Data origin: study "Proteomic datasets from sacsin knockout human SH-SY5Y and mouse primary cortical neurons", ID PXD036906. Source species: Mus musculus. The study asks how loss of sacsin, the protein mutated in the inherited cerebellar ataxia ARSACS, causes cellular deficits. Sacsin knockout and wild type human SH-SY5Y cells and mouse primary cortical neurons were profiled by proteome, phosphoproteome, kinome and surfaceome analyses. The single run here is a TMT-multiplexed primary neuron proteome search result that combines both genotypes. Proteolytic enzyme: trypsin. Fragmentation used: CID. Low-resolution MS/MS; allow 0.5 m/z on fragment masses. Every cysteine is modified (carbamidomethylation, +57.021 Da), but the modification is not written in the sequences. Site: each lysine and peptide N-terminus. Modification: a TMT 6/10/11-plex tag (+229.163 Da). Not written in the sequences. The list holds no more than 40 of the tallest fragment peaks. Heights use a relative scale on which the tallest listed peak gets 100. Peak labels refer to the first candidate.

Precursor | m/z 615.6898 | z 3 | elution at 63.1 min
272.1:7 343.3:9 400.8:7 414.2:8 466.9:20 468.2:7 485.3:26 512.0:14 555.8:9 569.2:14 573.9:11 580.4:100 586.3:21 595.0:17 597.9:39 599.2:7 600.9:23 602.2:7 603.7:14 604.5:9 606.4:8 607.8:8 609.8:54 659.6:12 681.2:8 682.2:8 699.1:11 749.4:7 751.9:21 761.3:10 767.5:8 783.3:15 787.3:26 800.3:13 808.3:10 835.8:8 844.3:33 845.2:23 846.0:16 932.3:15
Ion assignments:
272.1  y2
586.3  y5
699.1  y6
800.3  y7
400.8  y7 2+
751.9  y14 2+
343.3  b1
414.2  b2
761.3  b5
932.3  b7
466.9  b7 2+
573.9  b9 2+
787.3  b13 2+
835.8  b14 2+
569.2  y5-NH3
682.2  y6-NH3
485.3  b3 or y4
609.8  p-H2O 3+
Match: LAAEFNGLTLTGRPR, probability 99%
Calculated monoisotopic mass: 1844.0471 Da | Error: +0.2 ppm | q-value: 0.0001 | From protein: Ankyrin repeat domain 34A (Ankrd34a, B2RW11) | Location: 270-284 | Protein's organism: Mus musculus | Observed mass: 1844.048 Da